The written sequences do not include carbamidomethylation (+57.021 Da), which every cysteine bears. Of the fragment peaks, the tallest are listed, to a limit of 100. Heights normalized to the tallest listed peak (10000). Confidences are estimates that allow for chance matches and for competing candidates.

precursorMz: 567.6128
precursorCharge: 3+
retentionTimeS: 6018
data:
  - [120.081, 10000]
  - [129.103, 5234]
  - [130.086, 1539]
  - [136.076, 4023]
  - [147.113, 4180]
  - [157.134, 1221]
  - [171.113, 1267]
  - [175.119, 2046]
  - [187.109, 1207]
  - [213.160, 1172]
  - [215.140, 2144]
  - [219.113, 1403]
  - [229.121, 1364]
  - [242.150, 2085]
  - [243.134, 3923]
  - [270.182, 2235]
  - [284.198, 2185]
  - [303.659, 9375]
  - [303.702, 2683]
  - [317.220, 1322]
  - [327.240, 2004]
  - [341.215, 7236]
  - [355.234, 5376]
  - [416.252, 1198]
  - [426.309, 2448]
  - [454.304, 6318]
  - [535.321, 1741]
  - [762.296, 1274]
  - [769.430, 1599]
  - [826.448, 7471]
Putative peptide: IEMDGESIGSFAFAVK (confidence 90%)
Formula: C76H117N17O25S | Mass error: +2.3 ppm | Explained intensity: 42% | Cleavages seen: 7 of 15 | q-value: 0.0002 | Source protein: ABC transporter substrate-binding protein/permease (IGS65_004085, A0AAX1K5A2) | Location: 198-213 | Protein's organism: Streptococcus mutans
Assignments:
imm(F): 120.081
y1-H2O: 129.103
y1-NH3: 130.086
y1: 147.113
a2: 215.140
b2: 243.134
y3: 317.220
y5: 535.321
b7: 762.296
y7: 769.430
y8: 826.448

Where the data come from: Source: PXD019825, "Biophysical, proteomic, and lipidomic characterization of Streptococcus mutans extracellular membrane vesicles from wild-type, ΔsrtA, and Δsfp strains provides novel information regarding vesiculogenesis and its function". organism=Streptococcus mutans serotype C. Recorded for this sample: material: cytoplasmic membrane; medium: Terleckyj defined medium; genotype: wild type. The protease used was trypsin. Acquisition instrument: Q Exactive HF.